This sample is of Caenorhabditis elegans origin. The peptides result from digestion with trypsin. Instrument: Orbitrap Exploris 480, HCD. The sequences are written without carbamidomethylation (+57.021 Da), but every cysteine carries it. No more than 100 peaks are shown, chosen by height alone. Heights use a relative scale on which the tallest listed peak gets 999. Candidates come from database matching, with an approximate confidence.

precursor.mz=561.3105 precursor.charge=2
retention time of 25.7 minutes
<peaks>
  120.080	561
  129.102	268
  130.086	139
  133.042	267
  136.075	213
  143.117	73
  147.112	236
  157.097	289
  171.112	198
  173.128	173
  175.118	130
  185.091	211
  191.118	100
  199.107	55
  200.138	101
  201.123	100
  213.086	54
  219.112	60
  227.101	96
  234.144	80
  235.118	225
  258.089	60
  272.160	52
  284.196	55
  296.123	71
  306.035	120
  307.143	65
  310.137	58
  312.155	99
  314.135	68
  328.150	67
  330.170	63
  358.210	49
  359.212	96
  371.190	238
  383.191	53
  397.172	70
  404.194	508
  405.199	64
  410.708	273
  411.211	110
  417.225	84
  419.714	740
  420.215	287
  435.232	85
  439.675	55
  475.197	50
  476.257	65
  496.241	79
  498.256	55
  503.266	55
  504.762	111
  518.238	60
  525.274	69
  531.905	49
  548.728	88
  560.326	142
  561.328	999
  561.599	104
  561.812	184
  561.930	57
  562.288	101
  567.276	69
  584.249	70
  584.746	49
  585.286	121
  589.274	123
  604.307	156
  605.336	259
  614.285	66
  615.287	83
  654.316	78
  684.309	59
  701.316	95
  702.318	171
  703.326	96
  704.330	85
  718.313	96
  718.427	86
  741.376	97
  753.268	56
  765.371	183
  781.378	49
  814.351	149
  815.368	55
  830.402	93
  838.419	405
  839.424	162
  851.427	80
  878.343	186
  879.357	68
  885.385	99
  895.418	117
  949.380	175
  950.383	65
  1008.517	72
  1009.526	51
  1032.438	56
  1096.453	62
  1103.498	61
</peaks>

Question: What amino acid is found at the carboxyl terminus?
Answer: K, lysine.

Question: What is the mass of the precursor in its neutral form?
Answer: It comes to 1120.606 Da, via (m/z − 1.00728) × 2.

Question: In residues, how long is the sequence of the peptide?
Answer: It contains 10 residues.

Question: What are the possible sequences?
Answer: IGLPHTVPCK
Probability: 99%

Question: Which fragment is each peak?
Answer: 129.102: y1-H2O; 130.086: y1-NH3; 133.042: immonium C(cam); 143.117: a2; 147.112: y1; 171.112: b2; 284.196: b3; 307.143: y2; 371.190: y6(2+); 404.194: y3; 405.199: y3+i; 410.708: y7-H2O(2+); 411.211: y7-H2O(2+)+i; 419.714: y7(2+); 420.215: y7(2+)+i; 435.232: internal-PHTV; 476.257: y8(2+); 503.266: y4; 504.762: y9(2+); 604.307: y5; 718.427: b7; 741.376: y6; 838.419: y7; 839.424: y7+i; 1008.517: y9; 1009.526: y9+i

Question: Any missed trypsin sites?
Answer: It has none.

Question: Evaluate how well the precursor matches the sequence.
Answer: Referenced to the computed m/z of 561.3104, the error is +0.1 ppm.

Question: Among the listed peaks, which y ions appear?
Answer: y1, y2, y3, y4, y5, y6, y7, y8 and y9.